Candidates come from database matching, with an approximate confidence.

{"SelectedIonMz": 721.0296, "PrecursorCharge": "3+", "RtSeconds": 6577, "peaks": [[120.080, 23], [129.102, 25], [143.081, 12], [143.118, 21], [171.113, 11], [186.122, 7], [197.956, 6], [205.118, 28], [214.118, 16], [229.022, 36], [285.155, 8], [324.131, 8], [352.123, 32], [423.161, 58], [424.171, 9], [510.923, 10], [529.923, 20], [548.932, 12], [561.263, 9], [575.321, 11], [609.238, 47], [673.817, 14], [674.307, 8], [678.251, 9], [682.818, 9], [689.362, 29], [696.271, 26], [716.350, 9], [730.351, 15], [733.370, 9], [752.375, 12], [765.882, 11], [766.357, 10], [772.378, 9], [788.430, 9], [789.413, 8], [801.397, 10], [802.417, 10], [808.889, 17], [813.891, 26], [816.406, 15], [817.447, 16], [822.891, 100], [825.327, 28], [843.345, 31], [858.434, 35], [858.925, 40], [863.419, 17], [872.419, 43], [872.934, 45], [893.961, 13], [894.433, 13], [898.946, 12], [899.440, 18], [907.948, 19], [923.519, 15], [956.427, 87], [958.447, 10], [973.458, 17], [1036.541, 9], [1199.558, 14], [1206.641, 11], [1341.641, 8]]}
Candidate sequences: {"(+42.01)-GDHAWSFLKDFLAGGVAAAVS": "99%"}
Modified residues: acetylation on the N-terminus | Formula: C100H145N25O29 | Calculated monoisotopic mass: 2160.0640 Da | Precursor mass error: +1.4 ppm | Backbone bonds with an ion: 14 of 20 | Source protein: ADP/ATP translocase 1 (SLC25A4, P12235) | Protein positions: 2-22 | Measured neutral mass: 2160.067 Da | Order not shown by the fragments: G1-H3, K9-D10, V20-S21
Interpreted peaks:
120.080	imm. F
143.081	internal-AA
143.118	internal-VA-CO
171.113	internal-VA
205.118	y2
214.118	internal-GGV
285.155	internal-AGGV
324.131	a3
352.123	b3
423.161	b4
609.238	b5
673.817	b11++
678.251	b6-H2O
696.271	b6
730.351	b12++
765.882	b13++
813.891	b15-H2O++
822.891	b15++
825.327	b7-H2O
843.345	b7
863.419	b16-H2O++
872.419	b16++
898.946	b17-H2O++
899.440	b17-NH3++
907.948	b17++
956.427	b8
1199.558	b10

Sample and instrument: The sample was sourced from Homo sapiens. Sample conditions: material: frontal cortex; clinical group: Alzheimer's disease. Protein cleavage by Lys-N. Instrument and fragmentation method: Orbitrap Eclipse, HCD.